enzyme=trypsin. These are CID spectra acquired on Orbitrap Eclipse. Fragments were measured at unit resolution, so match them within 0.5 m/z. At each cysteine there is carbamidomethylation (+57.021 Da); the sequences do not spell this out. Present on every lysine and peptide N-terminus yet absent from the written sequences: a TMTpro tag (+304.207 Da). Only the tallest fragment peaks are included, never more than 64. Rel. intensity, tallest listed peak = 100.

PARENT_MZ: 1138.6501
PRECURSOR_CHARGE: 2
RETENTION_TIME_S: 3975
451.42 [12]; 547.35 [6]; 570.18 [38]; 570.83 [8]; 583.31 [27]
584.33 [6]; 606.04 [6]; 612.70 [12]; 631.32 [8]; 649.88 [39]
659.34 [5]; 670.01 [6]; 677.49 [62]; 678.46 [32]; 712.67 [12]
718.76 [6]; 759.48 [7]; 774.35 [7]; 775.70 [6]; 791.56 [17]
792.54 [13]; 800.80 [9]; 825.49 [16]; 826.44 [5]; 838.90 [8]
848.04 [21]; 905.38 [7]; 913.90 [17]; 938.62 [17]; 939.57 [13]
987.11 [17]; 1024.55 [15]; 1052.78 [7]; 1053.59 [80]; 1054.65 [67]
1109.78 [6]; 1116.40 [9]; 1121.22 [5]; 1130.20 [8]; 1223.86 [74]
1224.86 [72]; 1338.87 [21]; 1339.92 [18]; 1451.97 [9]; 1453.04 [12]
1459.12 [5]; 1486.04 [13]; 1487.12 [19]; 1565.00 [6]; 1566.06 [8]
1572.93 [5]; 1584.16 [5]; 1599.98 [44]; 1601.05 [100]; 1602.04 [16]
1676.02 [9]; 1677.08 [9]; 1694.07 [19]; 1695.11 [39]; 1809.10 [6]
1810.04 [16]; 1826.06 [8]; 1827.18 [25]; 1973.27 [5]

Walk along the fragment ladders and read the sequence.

Precursor (2+) at m/z 1138.6501: neutral mass 2275.286 Da.

For the y series, read from the C-terminus and start from water plus a proton (19.018):
y1 451.42: +432.40 = K(+304.21)
y3 677.49: +226.07 = a gap, perhaps E + P, or L/I + L/I
y4 791.56: +114.07 = N
y5 1223.86: +432.30 = K(+304.21)
y6 1338.87: +115.01 = D
y7 1451.97: +113.10 = L/I
y8 1565.00: +113.03 = L/I
y9 1694.07: +129.07 = E
From the last y ion to the intact peptide (MH+): 582.22 = a gap, perhaps D + Y, or F + M, or M + M(+15.99), after taking off the terminal +304.21

b-ion series, N-terminus onward, starting at 1.007 (a proton):
b2 583.31: +582.30 = a gap, perhaps D + Y, or F + M, or M + M(+15.99), after taking off the terminal +304.21
b4 825.49: +242.18 = a gap, perhaps E + L/I, or N + Q
b5 938.62: +113.13 = L/I
b6 1053.59: +114.97 = D
b7 1486.04: +432.45 = K(+304.21)
b8 1599.98: +113.94 = N
b10 1826.06: +226.08 = a gap, perhaps E + P, or L/I + L/I
MH+ minus water minus the last b ion: 432.22 = K(+304.21)

From these steps alone: [gap 582.30]ELLDKN[gap 226.08]K. I and L are not distinguished.

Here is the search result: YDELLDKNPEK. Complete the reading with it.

Gap 582.30 -> (+304.21)-YD (582.297)
Gap 226.08 -> PE (226.095)
The peptide's calculated mass is 2275.288 Da.

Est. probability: 0.99
Fragment assignments:
mz,ion
451.42,y1
677.49,y3
791.56,y4
1223.86,y5
612.70,y5++
1338.87,y6
670.01,y6++
1451.97,y7
1565.00,y8
1694.07,y9
905.38,y10++
583.31,b2
825.49,b4
938.62,b5
1053.59,b6
1486.04,b7
1599.98,b8
800.80,b8++
1826.06,b10
659.34,y3-H2O
1676.02,y9-H2O
584.33,b2 isotope
678.46,y3 isotope
826.44,b4 isotope
1054.65,b6 isotope
1224.86,y5 isotope
1339.92,y6 isotope